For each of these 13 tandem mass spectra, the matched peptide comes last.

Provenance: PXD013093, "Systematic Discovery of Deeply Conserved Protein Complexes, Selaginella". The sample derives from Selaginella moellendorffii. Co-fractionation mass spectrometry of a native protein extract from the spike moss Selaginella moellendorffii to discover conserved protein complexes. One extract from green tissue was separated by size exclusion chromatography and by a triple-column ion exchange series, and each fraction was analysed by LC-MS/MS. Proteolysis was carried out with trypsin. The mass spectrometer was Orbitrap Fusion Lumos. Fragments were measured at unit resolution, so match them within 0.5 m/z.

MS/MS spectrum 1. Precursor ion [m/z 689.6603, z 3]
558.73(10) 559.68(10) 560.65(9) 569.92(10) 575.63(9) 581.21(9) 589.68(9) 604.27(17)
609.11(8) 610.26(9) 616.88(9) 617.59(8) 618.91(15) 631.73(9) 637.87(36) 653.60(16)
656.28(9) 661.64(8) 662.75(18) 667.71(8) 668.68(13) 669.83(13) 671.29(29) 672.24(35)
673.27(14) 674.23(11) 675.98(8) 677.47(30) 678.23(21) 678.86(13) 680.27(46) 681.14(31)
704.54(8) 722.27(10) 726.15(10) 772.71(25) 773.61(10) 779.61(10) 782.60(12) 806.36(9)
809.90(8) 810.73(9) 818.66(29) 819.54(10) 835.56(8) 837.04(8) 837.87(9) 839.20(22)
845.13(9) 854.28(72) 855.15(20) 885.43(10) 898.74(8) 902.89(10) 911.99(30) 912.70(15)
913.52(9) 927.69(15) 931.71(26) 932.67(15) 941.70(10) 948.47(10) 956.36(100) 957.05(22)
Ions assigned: 637.87 (y17^3) | 722.27 (y13^2) | 772.71 (y14^2 or b7) | 818.66 (y8) | 819.54 (y8+i) | 854.28 (y15^2) | 927.69 (y16^2) | 956.36 (y17^2)
Assignment: GVGFYTM(ox)HPGWVDTEGVAK
Match probability: 0.85
Also possible: another sequence or form (confidence 0.15)

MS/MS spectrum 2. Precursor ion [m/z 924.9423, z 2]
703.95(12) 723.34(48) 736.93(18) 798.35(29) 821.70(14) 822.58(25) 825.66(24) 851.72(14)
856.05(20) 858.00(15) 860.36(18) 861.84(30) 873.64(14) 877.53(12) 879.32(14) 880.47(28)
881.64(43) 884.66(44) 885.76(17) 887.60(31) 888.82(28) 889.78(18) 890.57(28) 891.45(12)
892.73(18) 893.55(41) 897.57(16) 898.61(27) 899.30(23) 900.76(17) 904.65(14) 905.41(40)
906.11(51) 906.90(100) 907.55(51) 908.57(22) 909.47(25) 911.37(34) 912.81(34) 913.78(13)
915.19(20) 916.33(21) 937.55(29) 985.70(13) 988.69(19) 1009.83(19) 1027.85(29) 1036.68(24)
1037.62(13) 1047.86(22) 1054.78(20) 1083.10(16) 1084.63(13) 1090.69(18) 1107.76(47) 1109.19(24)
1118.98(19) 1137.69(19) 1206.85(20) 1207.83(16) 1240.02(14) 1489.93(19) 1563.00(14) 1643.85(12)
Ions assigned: 723.34 (y6) | 822.58 (y7) | 912.81 (b9) | 913.78 (b9+i) | 916.33 (parent-H2O^2) | 937.55 (y8) | 1027.85 (b10) | 1036.68 (y9) | 1037.62 (y9+i) | 1090.69 (y10-NH3) | 1107.76 (y10) | 1206.85 (y11) | 1207.83 (y11+i) | 1489.93 (b14)
Assignment: TVGEQQVAVDVTM(ox)DQGR
Match probability: 0.90

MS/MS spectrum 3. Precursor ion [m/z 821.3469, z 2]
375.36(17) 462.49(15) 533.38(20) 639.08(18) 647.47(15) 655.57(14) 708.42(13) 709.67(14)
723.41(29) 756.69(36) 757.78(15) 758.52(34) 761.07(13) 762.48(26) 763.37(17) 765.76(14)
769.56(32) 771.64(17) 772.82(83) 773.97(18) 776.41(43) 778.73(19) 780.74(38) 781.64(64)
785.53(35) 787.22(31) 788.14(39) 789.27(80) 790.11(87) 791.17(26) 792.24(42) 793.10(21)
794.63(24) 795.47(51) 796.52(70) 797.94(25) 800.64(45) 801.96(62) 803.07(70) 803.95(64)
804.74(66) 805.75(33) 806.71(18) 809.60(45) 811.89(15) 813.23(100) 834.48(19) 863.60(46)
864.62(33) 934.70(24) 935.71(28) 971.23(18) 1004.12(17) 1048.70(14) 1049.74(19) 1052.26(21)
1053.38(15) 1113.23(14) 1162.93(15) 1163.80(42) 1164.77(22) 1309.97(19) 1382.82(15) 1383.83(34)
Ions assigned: 375.36 (y3) | 462.49 (y4) | 533.38 (y5) | 647.47 (y6) | 655.57 (y12^2) | 708.42 (b6) | 776.41 (y7) | 863.60 (y8) | 1048.70 (y10)
Assignment: M(ox)NAM(ox)NNASENASDLK
Match probability: 0.99

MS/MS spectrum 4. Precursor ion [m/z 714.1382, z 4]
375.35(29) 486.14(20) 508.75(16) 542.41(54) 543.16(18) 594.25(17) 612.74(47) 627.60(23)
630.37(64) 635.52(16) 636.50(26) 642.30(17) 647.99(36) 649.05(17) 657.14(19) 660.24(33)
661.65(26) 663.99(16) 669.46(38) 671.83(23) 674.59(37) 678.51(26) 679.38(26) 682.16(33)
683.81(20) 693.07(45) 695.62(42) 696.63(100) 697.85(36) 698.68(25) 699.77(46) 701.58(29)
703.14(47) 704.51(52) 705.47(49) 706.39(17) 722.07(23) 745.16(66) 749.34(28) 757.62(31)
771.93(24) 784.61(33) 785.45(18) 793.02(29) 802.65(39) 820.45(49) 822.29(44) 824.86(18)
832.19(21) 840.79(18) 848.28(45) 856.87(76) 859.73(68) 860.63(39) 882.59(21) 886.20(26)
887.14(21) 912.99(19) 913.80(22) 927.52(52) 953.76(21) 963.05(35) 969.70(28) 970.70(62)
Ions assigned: 375.35 (y3) | 674.59 (y6) | 749.34 (b15^2) | 757.62 (b7) | 771.93 (y17^2) | 784.61 (b16^2) | 802.65 (y8) | 822.29 (y18^2) | 859.73 (y9) | 860.63 (y9+i) | 882.59 (b9-NH3) | 886.20 (y19^2) | 970.70 (b10)
Assignment: ILESQGEAAAIQTLAAAITAAGGAEAVSLR
Match probability: 0.90

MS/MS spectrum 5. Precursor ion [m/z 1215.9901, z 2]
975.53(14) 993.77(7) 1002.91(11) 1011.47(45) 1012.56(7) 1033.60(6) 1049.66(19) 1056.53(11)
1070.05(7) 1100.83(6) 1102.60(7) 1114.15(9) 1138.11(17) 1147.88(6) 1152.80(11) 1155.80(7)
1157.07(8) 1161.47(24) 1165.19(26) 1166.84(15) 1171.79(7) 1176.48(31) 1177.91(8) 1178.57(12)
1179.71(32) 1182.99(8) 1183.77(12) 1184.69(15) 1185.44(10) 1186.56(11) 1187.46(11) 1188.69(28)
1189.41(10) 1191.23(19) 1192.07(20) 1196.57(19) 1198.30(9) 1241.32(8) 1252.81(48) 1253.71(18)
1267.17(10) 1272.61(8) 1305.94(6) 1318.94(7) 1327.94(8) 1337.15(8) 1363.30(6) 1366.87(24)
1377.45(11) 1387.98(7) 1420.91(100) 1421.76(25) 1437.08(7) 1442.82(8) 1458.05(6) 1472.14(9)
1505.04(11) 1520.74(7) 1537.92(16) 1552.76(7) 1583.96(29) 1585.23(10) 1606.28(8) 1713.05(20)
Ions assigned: 993.77 (b10-H2O) | 1011.47 (b10) | 1012.56 (b10+i) | 1056.53 (y9) | 1155.80 (y10) | 1179.71 (b12) | 1252.81 (y11) | 1253.71 (y11+i) | 1420.91 (y13) | 1421.76 (y13+i) | 1583.96 (y14) | 1713.05 (y15)
Assignment: AASSDSAEEYPAPVDDGYDDDNK
Match probability: 0.90

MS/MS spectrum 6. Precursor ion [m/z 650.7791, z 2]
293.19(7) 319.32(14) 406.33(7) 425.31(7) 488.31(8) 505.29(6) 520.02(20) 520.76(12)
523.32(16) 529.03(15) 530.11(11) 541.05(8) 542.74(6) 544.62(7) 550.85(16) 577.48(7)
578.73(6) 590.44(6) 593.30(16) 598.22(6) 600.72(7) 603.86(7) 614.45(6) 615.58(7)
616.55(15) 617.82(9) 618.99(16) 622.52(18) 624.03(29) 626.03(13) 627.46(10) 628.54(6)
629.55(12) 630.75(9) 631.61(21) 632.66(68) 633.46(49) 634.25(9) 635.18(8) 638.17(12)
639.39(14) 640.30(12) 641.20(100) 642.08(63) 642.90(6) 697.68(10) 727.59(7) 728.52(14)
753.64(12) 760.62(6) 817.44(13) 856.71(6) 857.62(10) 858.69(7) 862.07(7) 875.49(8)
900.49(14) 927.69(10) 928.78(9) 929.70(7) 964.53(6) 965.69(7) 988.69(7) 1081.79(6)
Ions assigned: 319.32 (y3) | 505.29 (y5-H2O) | 523.32 (y5) | 550.85 (y10^2) | 753.64 (y7) | 817.44 (b8-H2O) | 900.49 (y8) | 964.53 (b9-H2O)
Assignment: EAAEM(ox)TEGFSGR
Match probability: 0.90

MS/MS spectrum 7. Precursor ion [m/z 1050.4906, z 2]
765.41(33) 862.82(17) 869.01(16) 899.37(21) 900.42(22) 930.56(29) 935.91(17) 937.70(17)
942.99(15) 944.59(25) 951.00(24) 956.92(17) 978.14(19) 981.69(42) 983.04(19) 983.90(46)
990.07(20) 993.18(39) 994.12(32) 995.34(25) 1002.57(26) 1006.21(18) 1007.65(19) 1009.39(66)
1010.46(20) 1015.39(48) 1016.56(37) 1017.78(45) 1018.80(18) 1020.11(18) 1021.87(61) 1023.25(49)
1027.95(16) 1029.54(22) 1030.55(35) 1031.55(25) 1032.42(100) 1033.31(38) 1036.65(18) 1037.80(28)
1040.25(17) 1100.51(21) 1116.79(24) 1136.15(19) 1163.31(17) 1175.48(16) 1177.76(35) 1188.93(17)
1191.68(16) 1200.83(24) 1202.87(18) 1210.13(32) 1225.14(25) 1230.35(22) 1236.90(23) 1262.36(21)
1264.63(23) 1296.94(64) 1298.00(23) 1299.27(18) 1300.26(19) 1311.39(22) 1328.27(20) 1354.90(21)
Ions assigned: 765.41 (y6) | 944.59 (y16^2)
Assignment: LVESM(ox)DLSSEEVEDVQFK
Match probability: 0.90

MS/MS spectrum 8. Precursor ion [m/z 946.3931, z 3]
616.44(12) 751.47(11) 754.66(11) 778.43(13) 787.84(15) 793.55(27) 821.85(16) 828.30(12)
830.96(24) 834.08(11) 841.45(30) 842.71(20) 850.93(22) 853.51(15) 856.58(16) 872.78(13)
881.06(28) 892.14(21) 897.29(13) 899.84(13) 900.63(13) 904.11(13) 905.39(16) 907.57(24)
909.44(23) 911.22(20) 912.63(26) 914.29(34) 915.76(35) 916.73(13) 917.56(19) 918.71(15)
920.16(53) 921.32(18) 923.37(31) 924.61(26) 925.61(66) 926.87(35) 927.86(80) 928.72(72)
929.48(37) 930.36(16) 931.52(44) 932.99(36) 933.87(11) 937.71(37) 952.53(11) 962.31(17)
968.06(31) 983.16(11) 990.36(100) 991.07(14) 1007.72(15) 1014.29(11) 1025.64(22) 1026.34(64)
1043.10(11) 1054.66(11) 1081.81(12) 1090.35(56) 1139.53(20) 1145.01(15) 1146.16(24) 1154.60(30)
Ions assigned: 778.43 (b14^2) | 793.55 (y7) | 904.11 (y16^2) | 990.36 (y18^2) | 1025.64 (y19^2) | 1054.66 (y10) | 1090.35 (y20^2)
Assignment: GDDQDQEAGDEEEHVESSSPTTFATR
Match probability: 0.90
From protein: SLC26A/SulP transporter domain-containing protein (SELMODRAFT_271881, D8SUB1)

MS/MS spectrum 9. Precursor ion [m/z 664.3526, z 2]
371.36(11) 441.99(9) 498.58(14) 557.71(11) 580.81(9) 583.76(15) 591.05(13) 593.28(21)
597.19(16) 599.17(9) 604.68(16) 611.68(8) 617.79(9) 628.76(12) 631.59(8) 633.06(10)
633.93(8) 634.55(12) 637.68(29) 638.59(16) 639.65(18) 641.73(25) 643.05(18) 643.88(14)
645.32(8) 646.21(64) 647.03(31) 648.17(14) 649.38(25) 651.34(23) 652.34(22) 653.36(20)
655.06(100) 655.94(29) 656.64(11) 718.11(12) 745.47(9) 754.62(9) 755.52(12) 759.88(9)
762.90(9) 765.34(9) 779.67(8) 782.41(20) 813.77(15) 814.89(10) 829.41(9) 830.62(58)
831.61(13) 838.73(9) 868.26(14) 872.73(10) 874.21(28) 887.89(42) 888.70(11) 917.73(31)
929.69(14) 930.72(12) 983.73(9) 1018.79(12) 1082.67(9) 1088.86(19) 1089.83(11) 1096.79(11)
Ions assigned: 651.34 (b7-H2O) | 655.06 (parent-H2O^2) | 779.67 (b8-H2O) | 830.62 (y8) | 831.61 (y8+i)
Assignment: LADVVGNQDAIGR
Match probability: 0.90
From protein: AAA+ ATPase domain-containing protein (SELMODRAFT_90486, D8RCM3)

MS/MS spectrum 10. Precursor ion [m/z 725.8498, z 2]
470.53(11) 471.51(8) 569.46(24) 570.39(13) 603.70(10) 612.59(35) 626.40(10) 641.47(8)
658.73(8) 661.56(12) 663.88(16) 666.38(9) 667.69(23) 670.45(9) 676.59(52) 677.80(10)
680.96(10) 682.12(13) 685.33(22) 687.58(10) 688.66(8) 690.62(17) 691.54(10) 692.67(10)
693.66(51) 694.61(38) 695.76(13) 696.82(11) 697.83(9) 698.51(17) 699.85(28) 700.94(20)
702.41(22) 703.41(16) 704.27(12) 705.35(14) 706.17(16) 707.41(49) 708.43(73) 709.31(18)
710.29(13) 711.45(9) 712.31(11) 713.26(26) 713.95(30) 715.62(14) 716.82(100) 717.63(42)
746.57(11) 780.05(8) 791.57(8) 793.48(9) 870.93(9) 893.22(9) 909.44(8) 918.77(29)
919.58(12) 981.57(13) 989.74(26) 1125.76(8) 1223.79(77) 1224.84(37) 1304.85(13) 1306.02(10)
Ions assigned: 470.53 (y4) | 612.59 (y11^2) | 676.59 (y12^2) | 705.35 (b7) | 716.82 (parent-H2O^2) | 746.57 (y6) | 918.77 (y8) | 919.58 (y8+i) | 981.57 (b9) | 989.74 (y9) | 1223.79 (y11) | 1224.84 (y11+i) | 1304.85 (b12) | 1306.02 (b12+i)
Assignment: VQSM(ox)AGDM(ox)EPLIK
Match probability: 0.98

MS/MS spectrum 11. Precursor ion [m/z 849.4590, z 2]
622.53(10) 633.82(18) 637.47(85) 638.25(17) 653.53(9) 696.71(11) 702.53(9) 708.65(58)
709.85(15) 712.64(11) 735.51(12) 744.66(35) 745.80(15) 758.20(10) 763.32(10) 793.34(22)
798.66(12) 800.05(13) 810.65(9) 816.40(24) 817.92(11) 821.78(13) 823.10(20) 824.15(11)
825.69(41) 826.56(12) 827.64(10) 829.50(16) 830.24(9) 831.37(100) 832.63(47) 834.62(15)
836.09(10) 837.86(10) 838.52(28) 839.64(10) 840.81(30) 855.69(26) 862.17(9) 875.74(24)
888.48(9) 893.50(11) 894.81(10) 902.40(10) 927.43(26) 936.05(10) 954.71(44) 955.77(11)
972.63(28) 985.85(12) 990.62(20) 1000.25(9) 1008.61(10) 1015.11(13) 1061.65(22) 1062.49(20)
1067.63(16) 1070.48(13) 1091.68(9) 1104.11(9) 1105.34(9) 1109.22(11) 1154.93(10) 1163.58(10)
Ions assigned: 637.47 (y5) | 708.65 (y6) | 744.66 (b7) | 745.80 (b7+i) | 825.69 (b8-H2O) | 826.56 (b8-H2O+i) | 840.81 (parent-H2O^2) | 855.69 (y7) | 954.71 (y8) | 955.77 (y8+i) | 972.63 (b9-H2O) | 990.62 (b9) | 1061.65 (b10) | 1067.63 (y9) | 1154.93 (y10)
Assignment: LMAVESLVFAPFFAR
Match probability: 0.99

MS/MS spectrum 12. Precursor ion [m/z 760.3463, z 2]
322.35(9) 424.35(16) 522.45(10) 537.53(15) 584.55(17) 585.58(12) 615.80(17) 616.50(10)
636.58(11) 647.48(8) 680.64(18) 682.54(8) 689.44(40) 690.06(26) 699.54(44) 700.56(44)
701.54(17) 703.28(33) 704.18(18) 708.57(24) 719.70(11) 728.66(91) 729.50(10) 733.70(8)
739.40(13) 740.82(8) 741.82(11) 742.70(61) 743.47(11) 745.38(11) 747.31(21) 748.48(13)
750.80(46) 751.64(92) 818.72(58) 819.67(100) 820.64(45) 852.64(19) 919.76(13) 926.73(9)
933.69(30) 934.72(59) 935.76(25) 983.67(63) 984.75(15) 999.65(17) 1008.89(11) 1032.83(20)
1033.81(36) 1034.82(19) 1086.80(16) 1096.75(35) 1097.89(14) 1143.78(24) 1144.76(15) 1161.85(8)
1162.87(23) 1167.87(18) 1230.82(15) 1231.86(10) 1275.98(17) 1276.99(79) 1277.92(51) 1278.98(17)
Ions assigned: 322.35 (y2) | 522.45 (y4) | 615.80 (y11^2) | 636.58 (y5) | 689.44 (y12^2) | 751.64 (parent-H2O^2) | 852.64 (y7) | 999.65 (y8)
Assignment: AAFSGSM(ox)TDNSLFR
Match probability: 0.90

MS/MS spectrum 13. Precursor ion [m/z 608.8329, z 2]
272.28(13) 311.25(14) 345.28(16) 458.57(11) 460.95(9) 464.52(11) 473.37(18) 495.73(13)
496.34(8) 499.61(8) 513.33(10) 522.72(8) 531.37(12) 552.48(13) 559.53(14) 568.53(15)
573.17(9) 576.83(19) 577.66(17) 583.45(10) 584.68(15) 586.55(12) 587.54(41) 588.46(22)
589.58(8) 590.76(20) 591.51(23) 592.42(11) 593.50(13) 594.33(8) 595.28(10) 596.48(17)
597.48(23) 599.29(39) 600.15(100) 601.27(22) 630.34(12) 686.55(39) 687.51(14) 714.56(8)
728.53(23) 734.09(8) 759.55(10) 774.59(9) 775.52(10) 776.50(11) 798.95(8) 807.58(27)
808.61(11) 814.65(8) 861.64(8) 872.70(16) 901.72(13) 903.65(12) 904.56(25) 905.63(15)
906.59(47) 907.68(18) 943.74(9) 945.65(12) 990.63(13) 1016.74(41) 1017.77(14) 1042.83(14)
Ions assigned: 345.28 (y3) | 458.57 (y4) | 513.33 (b5-H2O) | 531.37 (b5) | 559.53 (y10^2) | 587.54 (y5) | 600.15 (parent-H2O^2) | 686.55 (y6) | 687.51 (y6+i) | 759.55 (b7) | 814.65 (y7) | 872.70 (b8) | 901.72 (y8) | 943.74 (b9) | 1016.74 (y9) | 1017.77 (y9+i) | 1042.83 (b10)
Assignment: VTDSQVEIAVR
Match probability: 0.99
From protein: snRNP core protein D2 (SELMODRAFT_439675, D8R4X9)